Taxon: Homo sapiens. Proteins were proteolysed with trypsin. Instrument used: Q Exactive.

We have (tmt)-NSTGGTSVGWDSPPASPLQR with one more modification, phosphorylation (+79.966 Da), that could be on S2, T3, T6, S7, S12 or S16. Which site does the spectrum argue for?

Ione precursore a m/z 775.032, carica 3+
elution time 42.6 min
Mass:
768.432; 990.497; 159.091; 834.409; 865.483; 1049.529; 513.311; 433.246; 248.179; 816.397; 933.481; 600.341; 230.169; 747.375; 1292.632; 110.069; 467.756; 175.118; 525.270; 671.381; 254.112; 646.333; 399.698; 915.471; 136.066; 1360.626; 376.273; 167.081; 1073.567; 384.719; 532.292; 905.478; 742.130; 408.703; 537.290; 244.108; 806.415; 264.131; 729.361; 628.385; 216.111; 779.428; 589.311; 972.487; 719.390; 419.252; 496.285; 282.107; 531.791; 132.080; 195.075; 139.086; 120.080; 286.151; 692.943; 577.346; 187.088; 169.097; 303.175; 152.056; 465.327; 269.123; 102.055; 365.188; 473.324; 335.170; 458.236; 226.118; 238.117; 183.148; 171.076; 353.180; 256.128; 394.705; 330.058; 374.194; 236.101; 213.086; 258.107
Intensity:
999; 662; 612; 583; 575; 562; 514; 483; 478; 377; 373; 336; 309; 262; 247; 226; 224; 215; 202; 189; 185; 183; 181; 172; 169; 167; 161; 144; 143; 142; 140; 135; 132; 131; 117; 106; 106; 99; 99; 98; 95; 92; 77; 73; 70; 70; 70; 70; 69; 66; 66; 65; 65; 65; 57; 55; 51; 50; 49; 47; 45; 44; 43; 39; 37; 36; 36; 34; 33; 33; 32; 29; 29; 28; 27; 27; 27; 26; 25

S12 is the site: (tmt)-NSTGGTSVGWDS(ph)PPASPLQR. A modification at S12 accounts for y8++ at 433.246, y7 at 768.432 and y8 at 865.483, whereas one at S16 does not. Putting the modification on S12 matches b7 at 834.409, b8 at 933.481 and b9 at 990.497; putting it on S7 does not. On the basis of b7 at 834.409, b8 at 933.481 and b9 at 990.497, the site that fits is S12, not T6.

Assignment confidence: 99%
Interpreted peaks:
| m/z | ion |
|---|---|
| 159.091 | immonium W |
| 169.097 | internal-PA |
| 175.118 | y1 |
| 216.111 | internal-GW-CO |
| 230.169 | cleaved tag |
| 238.117 | internal-PAS-H2O |
| 244.108 | internal-GW |
| 256.128 | internal-PAS |
| 286.151 | y2-NH3 |
| 303.175 | y2 |
| 353.180 | internal-PPAS |
| 384.719 | y7++ |
| 433.246 | y8++ |
| 467.756 | y9-H3PO4++ |
| 496.285 | y4-NH3 |
| 513.311 | y4 |
| 525.270 | y10-H3PO4++ |
| 532.292 | b3 |
| 589.311 | b4 |
| 600.341 | y5 |
| 646.333 | b5 |
| 671.381 | y6 |
| 729.361 | b6-H2O |
| 747.375 | b6 |
| 768.432 | y7 |
| 806.415 | a7 |
| 816.397 | b7-H2O |
| 834.409 | b7 |
| 865.483 | y8 |
| 905.478 | a8 |
| 915.471 | b8-H2O |
| 933.481 | b8 |
| 972.487 | b9-H2O |
| 990.497 | b9 |
| 1049.529 | y10-H3PO4 |
| 1292.632 | y12-H3PO4 |
| 1360.626 | b12-H3PO4 |